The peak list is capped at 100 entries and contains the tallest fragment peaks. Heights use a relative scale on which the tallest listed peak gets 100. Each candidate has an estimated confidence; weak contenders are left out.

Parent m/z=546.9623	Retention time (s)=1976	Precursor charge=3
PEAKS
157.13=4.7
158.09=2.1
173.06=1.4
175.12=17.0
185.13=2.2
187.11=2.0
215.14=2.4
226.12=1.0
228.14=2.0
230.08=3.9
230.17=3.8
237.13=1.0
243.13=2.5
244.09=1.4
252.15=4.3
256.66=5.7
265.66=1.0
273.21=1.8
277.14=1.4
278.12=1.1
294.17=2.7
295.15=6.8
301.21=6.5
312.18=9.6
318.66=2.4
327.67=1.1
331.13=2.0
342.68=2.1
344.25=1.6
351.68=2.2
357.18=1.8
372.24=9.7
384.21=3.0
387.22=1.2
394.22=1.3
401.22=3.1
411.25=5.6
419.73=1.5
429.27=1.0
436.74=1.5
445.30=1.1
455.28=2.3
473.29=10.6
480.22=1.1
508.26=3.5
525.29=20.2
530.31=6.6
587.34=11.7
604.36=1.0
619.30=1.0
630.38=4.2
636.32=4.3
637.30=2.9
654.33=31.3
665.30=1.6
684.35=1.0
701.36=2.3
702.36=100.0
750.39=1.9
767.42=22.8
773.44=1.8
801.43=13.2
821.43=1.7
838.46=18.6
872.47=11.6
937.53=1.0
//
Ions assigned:
175.12,y1+
312.18,y2+
411.25,y3+
525.29,y4+
654.33,y5+
327.67,y5++
767.42,y6+
384.21,y6++
838.46,y7+
419.73,y7++
937.53,y8+
301.21,b1+
372.24,b2+
473.29,b3+
530.31,b4+
587.34,b5+
702.36,b6+
801.43,b7+
872.47,b8+
158.09,y1-NH3+
294.17,y2-H2O+
295.15,y2-NH3+
394.22,y3-NH3+
508.26,y4-NH3+
636.32,y5-H2O+
637.30,y5-NH3+
318.66,y5-H2O++
750.39,y6-NH3+
821.43,y7-NH3+
455.28,b3-H2O+
684.35,b6-H2O+
273.21,a1+
344.25,a2+
445.30,a3+
773.44,a7+
157.13,internal AL-CO
173.06,internal GD
185.13,internal AL
215.14,internal LE-CO
230.08,internal GGD
237.13,internal VH
243.13,internal LE
244.09,internal EN
331.13,internal TGGD
357.18,internal LEN
480.22,internal ENVH
230.17,whole tag
Top candidate: [TMT6plex]-AATGGDVALENVHR
Probability correct: 99%
Runners-up: none
Modifications: a TMT 6/10/11-plex tag on the N-terminus; Precursor error: -2.3 ppm; Intensity explained: 90%; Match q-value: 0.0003; Organism: Drosophila melanogaster; Observed mass: 1637.865 Da

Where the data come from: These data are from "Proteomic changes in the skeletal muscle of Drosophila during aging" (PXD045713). The biological source of the sample is Drosophila melanogaster. Conditions of this sample: run type: fraction series; strain: w1118; material: thorax (skeletal muscle), male; mixed conditions: age 1 week and 8 weeks; fraction: 3. The peptides result from digestion with trypsin. Tandem mass spectra were obtained on Orbitrap Fusion by means of HCD fragmentation.